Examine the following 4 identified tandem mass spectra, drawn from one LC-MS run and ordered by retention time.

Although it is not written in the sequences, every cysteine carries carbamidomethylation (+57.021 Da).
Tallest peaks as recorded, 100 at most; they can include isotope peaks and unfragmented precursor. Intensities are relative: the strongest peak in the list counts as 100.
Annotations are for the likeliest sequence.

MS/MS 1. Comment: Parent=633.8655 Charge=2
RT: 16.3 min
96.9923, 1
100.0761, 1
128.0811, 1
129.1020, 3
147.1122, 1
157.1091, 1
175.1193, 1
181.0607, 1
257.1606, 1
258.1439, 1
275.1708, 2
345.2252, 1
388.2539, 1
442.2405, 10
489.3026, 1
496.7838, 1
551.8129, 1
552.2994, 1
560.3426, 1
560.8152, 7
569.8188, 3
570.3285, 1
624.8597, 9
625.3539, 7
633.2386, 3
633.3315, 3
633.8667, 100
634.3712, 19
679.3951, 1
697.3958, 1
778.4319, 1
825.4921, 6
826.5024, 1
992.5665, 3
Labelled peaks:
y_1	147.1122
y_2	275.1708
y_3	388.2539
y_4	489.3026
y_5	560.3426
y_6	697.3958
y_7	825.4921
b_4	442.2405
b_5	570.3285
b_7	778.4319
b_9	992.5665
b_9++	496.7838
b_10++	560.8152
y_1-H2O	129.1020
y_2-H2O	257.1606
y_2-NH3	258.1439
y_6-H2O	679.3951
b_10-H2O++	551.8129
b_10-NH3++	552.2994
prec-H2O++	624.8597
prec++	633.8667
prec++ 13C	634.3712
y_7 13C	826.5024
Best match: RLGDKHATLQK [high]
Protein match: Transcription intermediary factor 1-beta (TRIM28, Q13263) | Observed mass: 1265.716 Da

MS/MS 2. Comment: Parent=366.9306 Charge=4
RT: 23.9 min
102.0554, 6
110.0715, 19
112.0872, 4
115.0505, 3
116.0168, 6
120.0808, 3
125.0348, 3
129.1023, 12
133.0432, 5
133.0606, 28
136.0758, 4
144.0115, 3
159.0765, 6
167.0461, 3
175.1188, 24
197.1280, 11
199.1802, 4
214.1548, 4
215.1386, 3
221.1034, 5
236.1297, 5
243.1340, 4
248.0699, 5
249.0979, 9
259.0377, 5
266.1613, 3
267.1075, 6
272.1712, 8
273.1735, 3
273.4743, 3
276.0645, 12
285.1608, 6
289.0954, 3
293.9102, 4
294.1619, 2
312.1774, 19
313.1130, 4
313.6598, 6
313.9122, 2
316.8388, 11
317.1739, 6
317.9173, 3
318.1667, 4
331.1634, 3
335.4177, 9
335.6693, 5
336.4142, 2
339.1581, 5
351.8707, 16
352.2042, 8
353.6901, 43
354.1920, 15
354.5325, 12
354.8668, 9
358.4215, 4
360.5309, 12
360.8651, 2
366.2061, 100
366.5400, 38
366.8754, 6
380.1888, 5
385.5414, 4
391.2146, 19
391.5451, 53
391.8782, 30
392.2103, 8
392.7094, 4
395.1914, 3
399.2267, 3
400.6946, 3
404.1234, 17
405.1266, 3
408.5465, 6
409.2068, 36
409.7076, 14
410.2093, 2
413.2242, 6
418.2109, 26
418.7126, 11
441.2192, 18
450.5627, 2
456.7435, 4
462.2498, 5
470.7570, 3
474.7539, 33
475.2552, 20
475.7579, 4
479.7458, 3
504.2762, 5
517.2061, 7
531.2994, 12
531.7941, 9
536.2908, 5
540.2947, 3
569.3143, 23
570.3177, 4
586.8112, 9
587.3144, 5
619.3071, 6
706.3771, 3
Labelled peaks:
y_1	175.1188
y_2	312.1774
y_3	441.2192
y_4	569.3143
y_4++	285.1608
y_5	706.3771
y_5++	353.6901
y_5+++	236.1297
y_6++	418.2109
y_7++	474.7539
y_7+++	316.8388
y_8++	531.2994
y_8+++	354.5325
y_10+++	450.5627
b_2	276.0645
b_3	404.1234
b_4	517.2061
y_6-H2O++	409.2068
y_9-NH3++	586.8112
a_2	248.0699
internal-LE-CO	215.1386
internal-LE	243.1340
internal-EH-H2O	249.0979
internal-HK	266.1613
internal-EH	267.1075
internal-CQ	289.0954
imm E	102.0554
imm H	110.0715
imm R-NH3	112.0872
imm C(cam)	133.0432
y_7+++ 13C	317.1739
y_5++ 13C	354.1920
y_8+++ 13C	354.8668
b_3 13C	405.1266
y_6-H2O++ 13C	409.7076
y_6-H2O++ 13C2	410.2093
y_6++ 13C	418.7126
y_7++ 13C	475.2552
y_7++ 13C2	475.7579
y_4 13C	570.3177
y_9-NH3++ 13C	587.3144
Best match: DCQLLEHKEHR [high]
Observed mass: 1463.693 Da

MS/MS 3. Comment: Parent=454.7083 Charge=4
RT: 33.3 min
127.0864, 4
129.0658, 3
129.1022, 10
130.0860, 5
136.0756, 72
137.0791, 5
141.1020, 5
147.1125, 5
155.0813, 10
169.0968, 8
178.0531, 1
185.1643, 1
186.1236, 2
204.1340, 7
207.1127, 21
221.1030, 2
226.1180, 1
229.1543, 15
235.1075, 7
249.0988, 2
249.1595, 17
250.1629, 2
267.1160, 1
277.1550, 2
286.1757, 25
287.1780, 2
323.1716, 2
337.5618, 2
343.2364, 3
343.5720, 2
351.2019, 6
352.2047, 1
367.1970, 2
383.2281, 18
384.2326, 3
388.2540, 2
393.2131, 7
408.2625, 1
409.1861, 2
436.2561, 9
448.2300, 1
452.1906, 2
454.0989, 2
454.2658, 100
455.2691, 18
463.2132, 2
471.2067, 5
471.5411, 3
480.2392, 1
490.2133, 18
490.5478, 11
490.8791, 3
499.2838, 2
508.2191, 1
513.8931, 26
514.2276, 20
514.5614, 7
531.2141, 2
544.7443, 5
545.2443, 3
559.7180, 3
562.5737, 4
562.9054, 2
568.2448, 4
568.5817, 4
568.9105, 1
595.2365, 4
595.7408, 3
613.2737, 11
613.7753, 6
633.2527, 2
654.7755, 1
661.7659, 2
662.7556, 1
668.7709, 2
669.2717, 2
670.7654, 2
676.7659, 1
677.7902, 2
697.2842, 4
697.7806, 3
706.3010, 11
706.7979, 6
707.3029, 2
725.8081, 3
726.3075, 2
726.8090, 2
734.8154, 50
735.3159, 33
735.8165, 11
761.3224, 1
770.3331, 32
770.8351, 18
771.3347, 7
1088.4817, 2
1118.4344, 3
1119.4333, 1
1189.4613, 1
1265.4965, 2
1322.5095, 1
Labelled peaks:
y_1	147.1125
y_2	204.1340
y_3	351.2019
y_7++	463.2132
y_8	1088.4817
y_8++	544.7443
y_9++	613.2737
y_9+++	409.1861
y_10++	677.7902
y_11++	706.3010
y_11+++	471.2067
y_12++	734.8154
y_12+++	490.2133
y_13++	770.3331
y_13+++	513.8931
y_14+++	568.2448
b_2	277.1550
y_1-H2O	129.1022
y_1-NH3	130.0860
y_2-H2O	186.1236
y_12-H2O++	725.8081
y_13-H2O++	761.3224
a_2	249.1595
internal-AG	129.0658
internal-YA-CO	207.1127
internal-YA	235.1075
imm Y	136.0756
imm Y 13C	137.0791
a_2 13C	250.1629
y_3 13C	352.2047
y_11+++ 13C	471.5411
y_12+++ 13C	490.5478
y_12+++ 13C2	490.8791
y_13+++ 13C	514.2276
y_13+++ 13C2	514.5614
y_8++ 13C	545.2443
y_14+++ 13C	568.5817
y_9++ 13C	613.7753
y_11++ 13C	706.7979
y_11++ 13C2	707.3029
y_12-H2O++ 13C	726.3075
y_12-H2O++ 13C2	726.8090
y_12++ 13C	735.3159
y_12++ 13C2	735.8165
y_13++ 13C	770.8351
y_13++ 13C2	771.3347
Best match: IYAGGEHYRCEEFGK [high]
Protein match: Zinc finger protein 195 (ZNF195, O14628) | Observed mass: 1814.804 Da

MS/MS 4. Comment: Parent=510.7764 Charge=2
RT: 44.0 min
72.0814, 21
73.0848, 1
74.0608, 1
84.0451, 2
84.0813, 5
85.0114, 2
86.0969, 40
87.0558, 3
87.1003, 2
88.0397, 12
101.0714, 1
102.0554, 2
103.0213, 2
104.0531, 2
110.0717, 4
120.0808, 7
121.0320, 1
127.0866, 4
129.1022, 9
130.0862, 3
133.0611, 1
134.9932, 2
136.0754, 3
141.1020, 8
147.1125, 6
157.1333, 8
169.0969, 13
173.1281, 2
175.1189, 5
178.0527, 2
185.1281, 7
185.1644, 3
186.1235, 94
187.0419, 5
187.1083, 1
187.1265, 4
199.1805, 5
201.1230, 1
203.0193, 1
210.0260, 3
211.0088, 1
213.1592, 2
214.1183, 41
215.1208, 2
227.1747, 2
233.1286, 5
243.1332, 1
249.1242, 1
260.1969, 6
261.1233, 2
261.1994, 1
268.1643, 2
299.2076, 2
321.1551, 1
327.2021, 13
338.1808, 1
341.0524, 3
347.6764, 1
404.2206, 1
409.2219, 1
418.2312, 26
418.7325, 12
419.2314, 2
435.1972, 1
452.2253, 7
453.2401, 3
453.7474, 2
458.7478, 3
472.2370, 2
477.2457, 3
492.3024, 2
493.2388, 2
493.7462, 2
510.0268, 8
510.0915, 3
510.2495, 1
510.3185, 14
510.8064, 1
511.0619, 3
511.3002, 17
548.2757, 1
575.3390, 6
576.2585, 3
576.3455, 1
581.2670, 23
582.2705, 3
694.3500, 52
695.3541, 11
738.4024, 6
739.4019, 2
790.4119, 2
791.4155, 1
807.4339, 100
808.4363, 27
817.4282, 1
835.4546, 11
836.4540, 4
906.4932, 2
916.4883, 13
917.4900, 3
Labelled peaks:
y_1	175.1189
y_2	338.1808
y_3	452.2253
y_4	581.2670
y_5	694.3500
y_5++	347.6764
y_6	807.4339
y_6++	404.2206
b_2	214.1183
b_3	327.2021
y_2-NH3	321.1551
y_3-NH3	435.1972
y_6-NH3	790.4119
a_1	87.0558
a_2	186.1235
a_3	299.2076
internal-VI-CO	185.1644
internal-IL-CO	199.1805
internal-VI	213.1592
internal-IL	227.1747
internal-LE	243.1332
imm V	72.0814
imm E-H2O	84.0451
imm L/I	86.0969
imm E	102.0554
imm Y	136.0754
imm V 13C	73.0848
imm L/I 13C	87.1003
a_2 13C	187.1265
b_2 13C	215.1208
y_4 13C	582.2705
y_5 13C	695.3541
y_6-NH3 13C	791.4155
y_6 13C	808.4363
Best match: NVILENYR [high]
Protein match: Zinc finger protein 675 (ZNF675, Q8TD23) | Observed mass: 1019.538 Da

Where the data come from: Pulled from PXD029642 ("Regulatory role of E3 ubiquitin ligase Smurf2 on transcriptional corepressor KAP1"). Organism of origin: Homo sapiens. Sample details: strain: HEK293T; material: cells; genotype: FLAG-KAP1 overexpression. The digestion used trypsin. Run on Q Exactive, fragmented with HCD.